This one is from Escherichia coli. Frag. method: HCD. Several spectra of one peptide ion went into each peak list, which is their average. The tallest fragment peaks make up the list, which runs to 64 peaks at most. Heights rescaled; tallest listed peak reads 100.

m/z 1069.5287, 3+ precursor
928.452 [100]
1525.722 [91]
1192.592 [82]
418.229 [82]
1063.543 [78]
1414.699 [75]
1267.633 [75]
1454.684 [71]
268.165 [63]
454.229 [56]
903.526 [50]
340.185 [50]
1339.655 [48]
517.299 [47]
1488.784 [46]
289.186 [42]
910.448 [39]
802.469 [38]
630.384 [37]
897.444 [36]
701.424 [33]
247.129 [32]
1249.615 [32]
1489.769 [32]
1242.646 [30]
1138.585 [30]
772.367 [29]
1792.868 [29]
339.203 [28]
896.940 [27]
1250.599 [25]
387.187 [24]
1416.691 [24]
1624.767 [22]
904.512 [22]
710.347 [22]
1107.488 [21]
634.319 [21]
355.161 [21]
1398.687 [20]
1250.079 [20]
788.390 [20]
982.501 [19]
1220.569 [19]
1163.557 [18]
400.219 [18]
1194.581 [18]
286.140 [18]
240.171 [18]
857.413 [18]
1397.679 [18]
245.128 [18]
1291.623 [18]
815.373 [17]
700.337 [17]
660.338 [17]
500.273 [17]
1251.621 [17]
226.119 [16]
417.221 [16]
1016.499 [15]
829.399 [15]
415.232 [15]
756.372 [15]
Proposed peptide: LDGASL[Oxidation]HFAPLEFPAVADFEC[Carbamidomethyl]TTALVEAAK, probability 0.99
Monoisotopic mass: 3205.5642 Da; Share of listed intensity explained: 74%; Cleavages seen: 21 of 29; From protein: Uridine phosphorylase (udp, P12758); Residues: 116-145; Protein's organism: Escherichia coli; Residues the ladder does not order: L1-G3, A4-H7, P10-L11, A28-K30
Ion assignments:
245.128: FP internal
268.165: PAV internal
286.140: b3
289.186: y3
339.203: PAVA internal
340.185: PLE internal
400.219: y4-H2O
415.232: FPAV internal
418.229: y4
454.229: PAVAD internal
500.273: y5-NH3
517.299: y5
630.384: y6
634.319: b12(2+)
701.424: y7
710.347: b7
756.372: b14(2+)
802.469: y8
857.413: b8
896.940: y17(2+)
897.444: y17(2+) isotope
903.526: y9
910.448: b9-H2O
928.452: b9
1063.543: y10
1138.585: b11
1192.592: y11
1249.615: b12-H2O
1250.599: b12-H2O isotope
1251.621: b12-H2O 2nd isotope
1267.633: b12
1339.655: y12
1414.699: b13
1416.691: y26-H2O(2+)
1454.684: y13
1525.722: y14
1624.767: y15
1792.868: y17